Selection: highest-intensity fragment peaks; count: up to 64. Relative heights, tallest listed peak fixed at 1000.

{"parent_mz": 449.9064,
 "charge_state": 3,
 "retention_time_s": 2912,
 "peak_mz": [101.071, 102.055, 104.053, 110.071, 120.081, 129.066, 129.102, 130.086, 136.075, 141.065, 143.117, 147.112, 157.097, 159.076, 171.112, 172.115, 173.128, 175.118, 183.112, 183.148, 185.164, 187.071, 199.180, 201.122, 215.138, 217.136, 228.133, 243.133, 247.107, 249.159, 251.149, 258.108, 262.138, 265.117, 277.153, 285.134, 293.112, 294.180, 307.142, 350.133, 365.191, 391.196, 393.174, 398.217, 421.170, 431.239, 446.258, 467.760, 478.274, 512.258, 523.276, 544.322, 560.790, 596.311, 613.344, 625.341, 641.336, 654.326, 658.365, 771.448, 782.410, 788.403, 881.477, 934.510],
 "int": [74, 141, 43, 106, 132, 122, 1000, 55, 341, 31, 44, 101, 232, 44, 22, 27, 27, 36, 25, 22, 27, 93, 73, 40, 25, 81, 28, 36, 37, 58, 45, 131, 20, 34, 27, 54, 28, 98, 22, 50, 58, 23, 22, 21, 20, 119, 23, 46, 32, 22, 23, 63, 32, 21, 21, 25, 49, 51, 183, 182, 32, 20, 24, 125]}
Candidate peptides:
- GVAGEYLNLHFK [99%]
PTMs: none | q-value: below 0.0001 | Precursor neutral mass: 1346.697 Da | Residues the ladder does not order: G1-V2, G4-E5
Identified fragments: 101.071 -> internal AG-28; 102.055 -> imm(E); 110.071 -> imm(H); 120.081 -> imm(F); 129.066 -> internal AG; 129.102 -> a2; 130.086 -> y1-17; 136.075 -> imm(Y); 143.117 -> internal VA-28; 147.112 -> y1; 157.097 -> b2; 159.076 -> internal GE-28; 171.112 -> internal VA; 187.071 -> internal GE; 228.133 -> b3; 251.149 -> internal LH; 258.108 -> internal AGE; 265.117 -> internal EY-28; 277.153 -> y2-17; 285.134 -> internal HF; 293.112 -> internal EY; 294.180 -> y2; 350.133 -> internal GEY; 365.191 -> internal NLH; 391.196 -> internal YLN; 398.217 -> internal LHF; 421.170 -> internal AGEY; 431.239 -> y3; 467.760 -> y7^2; 478.274 -> internal LNLH; 512.258 -> internal NLHF; 523.276 -> y8-18^2; 544.322 -> y4; 560.790 -> y9^2; 596.311 -> y10^2; 641.336 -> y5-17; 658.365 -> y5; 771.448 -> y6; 934.510 -> y7

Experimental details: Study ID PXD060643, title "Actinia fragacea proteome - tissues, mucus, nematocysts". In terms of species, the sample is from Actinia fragacea. Sample details: material: nematocysts; extract: SDT buffer protein extract, trypsin digest. The protease used was trypsin. Note that the instrument was Q Exactive HF.